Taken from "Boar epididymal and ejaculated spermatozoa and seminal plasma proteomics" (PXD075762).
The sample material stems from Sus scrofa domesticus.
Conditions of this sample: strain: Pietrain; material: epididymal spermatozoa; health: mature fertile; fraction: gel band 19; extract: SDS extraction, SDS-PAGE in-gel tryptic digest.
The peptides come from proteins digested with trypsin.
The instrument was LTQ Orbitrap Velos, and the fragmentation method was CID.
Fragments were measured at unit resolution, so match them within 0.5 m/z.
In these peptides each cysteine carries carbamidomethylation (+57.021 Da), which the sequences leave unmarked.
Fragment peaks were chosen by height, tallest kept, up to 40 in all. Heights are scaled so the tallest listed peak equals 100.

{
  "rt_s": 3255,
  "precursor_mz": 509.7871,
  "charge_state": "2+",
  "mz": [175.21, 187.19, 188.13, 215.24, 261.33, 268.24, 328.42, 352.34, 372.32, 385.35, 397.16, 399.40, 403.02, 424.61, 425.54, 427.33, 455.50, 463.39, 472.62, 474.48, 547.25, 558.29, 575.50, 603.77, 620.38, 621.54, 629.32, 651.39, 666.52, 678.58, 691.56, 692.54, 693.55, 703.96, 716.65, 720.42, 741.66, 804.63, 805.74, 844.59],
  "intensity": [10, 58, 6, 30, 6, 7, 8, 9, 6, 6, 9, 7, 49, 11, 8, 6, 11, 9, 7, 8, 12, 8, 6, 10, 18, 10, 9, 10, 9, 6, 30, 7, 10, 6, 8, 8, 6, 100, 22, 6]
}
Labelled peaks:
mz,ion
175.21,y1
187.19,a2
215.24,b2
328.42,b3
385.35,y3-17
399.40,b4
403.02,y6^2
620.38,y4
691.56,y5
692.54,y5+i
716.65,b6
804.63,y6
805.74,y6+i
844.59,b7
Top candidate: TLLAW(diox)VQR, good
Elemental formula: C46H75N13O13 | Theoretical neutral mass: 1017.5607 Da | Precursor error: -1.1 ppm | Share of listed intensity explained: 62% | From protein: Calmin (CLMN, A0A8D1V7X1) | Protein positions: 192-199 | Precursor neutral mass: 1017.560 Da